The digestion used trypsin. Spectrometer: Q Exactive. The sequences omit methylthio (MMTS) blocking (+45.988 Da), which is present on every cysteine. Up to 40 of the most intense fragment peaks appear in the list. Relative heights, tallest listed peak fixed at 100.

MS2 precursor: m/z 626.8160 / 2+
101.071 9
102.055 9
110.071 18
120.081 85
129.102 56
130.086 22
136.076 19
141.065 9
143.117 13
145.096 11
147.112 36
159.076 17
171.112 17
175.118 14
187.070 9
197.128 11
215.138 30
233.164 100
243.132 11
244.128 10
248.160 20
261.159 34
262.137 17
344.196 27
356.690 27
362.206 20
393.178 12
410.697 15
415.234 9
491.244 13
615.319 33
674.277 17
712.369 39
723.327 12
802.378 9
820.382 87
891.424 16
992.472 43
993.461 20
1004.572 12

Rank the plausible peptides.
FITAPSGSVMDK
Assignment confidence: 0.99

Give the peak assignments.
120.081 = imm. F, 129.102 = y1-H2O, 130.086 = y1-NH3, 147.112 = y1, 197.128 = int IT-H2O, 215.138 = int IT, 233.164 = a2, 244.128 = y2-H2O, 261.159 = b2, 262.137 = y2, 344.196 = b3-H2O, 362.206 = b3, 393.178 = y3, 410.697 = y8^2+, 415.234 = b4-H2O, 723.327 = y7, 802.378 = y8-H2O, 820.382 = y8, 891.424 = y9, 992.472 = y10